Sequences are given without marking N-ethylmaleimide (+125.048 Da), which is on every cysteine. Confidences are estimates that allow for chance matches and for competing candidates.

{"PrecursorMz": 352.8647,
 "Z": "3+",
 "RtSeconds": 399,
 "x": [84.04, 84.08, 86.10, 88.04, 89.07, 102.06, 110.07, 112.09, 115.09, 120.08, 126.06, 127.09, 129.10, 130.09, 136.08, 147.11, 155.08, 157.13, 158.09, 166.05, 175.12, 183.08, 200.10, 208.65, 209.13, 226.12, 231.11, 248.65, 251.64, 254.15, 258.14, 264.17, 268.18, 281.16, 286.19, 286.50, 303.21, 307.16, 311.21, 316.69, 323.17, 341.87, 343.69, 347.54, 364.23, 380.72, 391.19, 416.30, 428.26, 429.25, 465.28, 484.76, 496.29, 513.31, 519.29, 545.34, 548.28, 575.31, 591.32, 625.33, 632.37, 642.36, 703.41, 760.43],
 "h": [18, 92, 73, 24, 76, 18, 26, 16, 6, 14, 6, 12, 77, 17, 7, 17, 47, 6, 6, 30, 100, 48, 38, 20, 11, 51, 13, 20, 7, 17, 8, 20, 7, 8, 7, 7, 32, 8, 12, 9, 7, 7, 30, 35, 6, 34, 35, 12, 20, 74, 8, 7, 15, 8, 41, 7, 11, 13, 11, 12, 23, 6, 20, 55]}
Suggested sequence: AQPGALKSER
Assignment confidence: confident, 99%
PTMs: none | Molecular formula: C44H77N15O15 | Monoisotopic mass: 1055.5724 Da | Precursor error: -0.1 ppm | Matched intensity: 51% | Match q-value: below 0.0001 | Protein: Medium-chain acyl-CoA ligase ACSF2, mitochondrial (Acsf2, Q499N5) | Taxon: Rattus norvegicus | Measured neutral mass: 1055.572 Da | Order taken from the database: A1-Q2, S8-E9
Peak annotations: 84.04 -> imm(E-H2O) | 84.08 -> imm(K-NH3) | 86.10 -> imm(L/I) | 102.06 -> imm(E) | 112.09 -> imm(R-NH3) | 158.09 -> y1-NH3+ | 175.12 -> y1+ | 183.08 -> b2-NH3+ | 200.10 -> b2+ | 226.12 -> internal PGA | 254.15 -> y7+++ | 286.50 -> y8+++ | 316.69 -> y5++ | 380.72 -> y7++ | 391.19 -> y3+ | 429.25 -> y8++ | 484.76 -> y9-NH3++ | 519.29 -> y4+ | 632.37 -> y5+ | 703.41 -> y6+ | 760.43 -> y7+

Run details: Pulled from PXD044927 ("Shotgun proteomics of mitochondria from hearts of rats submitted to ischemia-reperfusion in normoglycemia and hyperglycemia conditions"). The biological source of the sample is Rattus norvegicus. Sample conditions: material: cardiac mitochondria; treatment: ex vivo ischemia-reperfusion; medium: hyperglycemic Krebs-Henseleit buffer. The protease used was trypsin. Instrument | Q Exactive HF.